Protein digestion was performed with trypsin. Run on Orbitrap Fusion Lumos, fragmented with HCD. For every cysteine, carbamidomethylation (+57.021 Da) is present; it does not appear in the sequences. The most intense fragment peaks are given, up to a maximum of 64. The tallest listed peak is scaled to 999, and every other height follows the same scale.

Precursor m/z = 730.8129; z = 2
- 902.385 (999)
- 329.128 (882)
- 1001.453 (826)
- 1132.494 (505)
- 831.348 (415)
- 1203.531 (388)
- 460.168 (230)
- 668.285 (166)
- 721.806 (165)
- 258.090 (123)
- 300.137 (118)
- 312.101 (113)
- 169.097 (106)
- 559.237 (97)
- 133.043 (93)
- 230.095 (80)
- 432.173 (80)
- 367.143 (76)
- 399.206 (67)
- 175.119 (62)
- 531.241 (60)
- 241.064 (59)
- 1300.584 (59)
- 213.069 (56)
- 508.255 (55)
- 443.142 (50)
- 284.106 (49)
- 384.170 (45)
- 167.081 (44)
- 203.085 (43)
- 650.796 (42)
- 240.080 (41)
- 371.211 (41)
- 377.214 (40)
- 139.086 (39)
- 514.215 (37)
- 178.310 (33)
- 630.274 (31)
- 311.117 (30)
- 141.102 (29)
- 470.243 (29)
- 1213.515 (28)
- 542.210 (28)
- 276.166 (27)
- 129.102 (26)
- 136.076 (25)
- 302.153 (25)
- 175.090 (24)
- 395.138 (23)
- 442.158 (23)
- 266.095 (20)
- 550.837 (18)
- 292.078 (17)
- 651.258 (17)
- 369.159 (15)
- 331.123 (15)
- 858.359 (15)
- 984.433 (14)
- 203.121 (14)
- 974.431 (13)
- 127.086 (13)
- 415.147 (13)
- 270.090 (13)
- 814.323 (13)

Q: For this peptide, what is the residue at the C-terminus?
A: R = arginine.

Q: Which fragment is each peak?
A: [(175.12, "y(1) +R"), (276.17, "y(2) +T"), (377.21, "y(3) +T"), (508.26, "y(4) +M"), (668.29, "y(5) +C"), (831.35, "y(6) +Y"), (902.39, "y(7) +A"), (1001.45, "y(8) +V"), (1132.49, "y(9) +M"), (1203.53, "y(10) +A"), (1300.58, "y(11) +P"), (650.80, "y(11)++"), (258.09, "b(2) +CP"), (329.13, "b(3) +A"), (460.17, "b(4) +M"), (559.24, "b(5) +V"), (630.27, "b(6) +A"), (651.26, "y(5)-NH3"), (814.32, "y(6)-NH3"), (984.43, "y(8)-NH3"), (240.08, "b(2)-H2O"), (311.12, "b(3)-H2O"), (442.16, "b(4)-H2O"), (133.04, "a(1)"), (230.10, "a(2)"), (432.17, "a(4)"), (531.24, "a(5)"), (721.81, "parent-H2O++"), (141.10, "internal PA-CO"), (169.10, "internal PA"), (175.09, "internal AM-CO"), (203.09, "internal AM"), (292.08, "internal CM"), (300.14, "internal PAM"), (302.15, "internal AMV"), (395.14, "internal AYC"), (399.21, "internal PAMV"), (470.24, "internal PAMVA"), (136.08, "imm Y")]

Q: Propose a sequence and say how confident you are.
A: CPAMVAYCMTTR [0.99]

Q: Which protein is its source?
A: Ly-6/neurotoxin-like protein 1 (LYNX1, P0DP58), residues 39 to 50.

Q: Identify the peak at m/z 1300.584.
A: The identity of the m/z 1300.584 peak is y(11): the last 11 residues (PAMVAYCMTTR), charge 1+.

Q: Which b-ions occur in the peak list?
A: b2, b3, b4, b5 and b6.

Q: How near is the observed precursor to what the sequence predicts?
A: We calculate m/z 730.8113, so the error is +2.2 ppm.